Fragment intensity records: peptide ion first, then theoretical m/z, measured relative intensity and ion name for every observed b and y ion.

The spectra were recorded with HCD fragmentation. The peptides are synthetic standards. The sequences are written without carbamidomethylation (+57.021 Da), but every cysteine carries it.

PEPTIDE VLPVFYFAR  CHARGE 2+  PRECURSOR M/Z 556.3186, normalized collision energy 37
175.119 107 y1
213.160 85 b2
246.156 30 y2
310.213 11 b3
352.182 2 y5^2+
393.224 83 y3
450.242 52 y7^2+
556.288 241 y4
703.356 999 y5
802.425 324 y6
899.477 518 y7
1012.561 5 y8

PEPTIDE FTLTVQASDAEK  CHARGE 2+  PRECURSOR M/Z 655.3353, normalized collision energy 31
147.113 66 y1
249.123 465 b2
276.155 50 y2
347.193 124 y3
362.207 32 b3
374.677 21 y7^2+
424.211 52 y8^2+
462.219 103 y4
463.255 102 b4
531.277 49 y10^2+
549.251 279 y5
562.324 20 b5
620.289 507 y6
748.347 651 y7
847.416 746 y8
948.463 999 y9
1061.547 584 y10
1162.595 109 y11

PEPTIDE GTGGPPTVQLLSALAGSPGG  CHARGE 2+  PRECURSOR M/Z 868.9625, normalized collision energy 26
230.114 999 y3
317.146 94 y4
374.167 58 y5
445.204 49 y6
558.288 69 y7
716.357 47 y9
1021.568 85 b11
1179.637 106 b13
1292.721 73 b14
1507.812 172 b17

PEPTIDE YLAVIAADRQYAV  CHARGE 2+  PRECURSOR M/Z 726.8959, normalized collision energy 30
118.086 42 y1
189.123 107 y2
277.155 809 b2
348.192 999 b3
352.187 22 y3
447.260 329 b4
480.245 6 y4
487.277 11 b9^2+
503.769 17 y9^2+
551.306 28 b10^2+
560.344 61 b5
631.381 35 b6
632.838 17 b11^2+
636.346 108 y5
751.373 140 y6
822.410 380 y7
893.448 886 y8
973.547 45 b9
1006.532 862 y9
1101.605 112 b10
1105.600 270 y10
1176.637 443 y11
1264.668 65 b11
1289.721 28 y12
1335.706 24 b12

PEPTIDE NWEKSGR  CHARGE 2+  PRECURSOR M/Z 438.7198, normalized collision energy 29
175.119 62 y1
232.140 49 y2
301.130 179 b2
319.172 317 y3
381.698 387 y6^2+
447.267 503 y4
576.310 999 y5
762.389 101 y6

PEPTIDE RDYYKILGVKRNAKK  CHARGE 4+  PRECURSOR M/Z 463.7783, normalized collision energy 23
147.113 300 y1
272.135 149 b2
275.208 10 y2
338.557 27 y9^3+
363.682 99 b5^2+
376.252 390 y10^3+
418.950 78 y11^3+
420.224 382 b6^2+
422.280 21 y7^2+
435.199 79 b3
450.791 448 y8^2+
476.766 171 b7^2+
507.333 746 y9^2+
526.635 21 b13^3+
527.659 223 y13^3+
563.875 478 y10^2+
569.334 999 b14^3+
598.262 256 b4
627.922 60 y11^2+
726.357 187 b5
839.441 15 b6

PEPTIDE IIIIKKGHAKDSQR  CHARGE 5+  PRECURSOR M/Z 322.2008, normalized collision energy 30
175.119 416 y1
227.175 121 b2
303.178 55 y2
352.688 66 y6^2+
385.551 106 y10^3+
390.210 460 y3
421.217 233 y7^2+
423.246 153 y11^3+
449.728 362 y8^2+
460.941 136 y12^3+
505.237 371 y4
513.776 922 y9^2+
577.823 999 y10^2+
633.331 235 y5
634.365 274 y11^2+
704.369 338 y6
841.427 78 y7
898.449 290 y8

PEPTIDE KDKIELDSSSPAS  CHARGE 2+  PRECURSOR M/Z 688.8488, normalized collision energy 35
106.050 18 y1
177.087 49 y2
244.129 70 b2
274.140 999 y3
361.172 105 y4
364.221 1 b6^2+
372.224 66 b3
421.735 12 b7^2+
448.204 3 y5
465.251 17 b8^2+
485.308 70 b4
508.767 9 b9^2+
535.236 6 y6
552.283 22 b10^2+
600.809 18 b11^2+
614.351 67 b5
636.328 16 b12^2+
650.263 3 y7
727.435 66 b6
842.462 62 b7
929.494 40 b8
1016.526 39 b9
1103.558 163 b10
1133.568 2 y11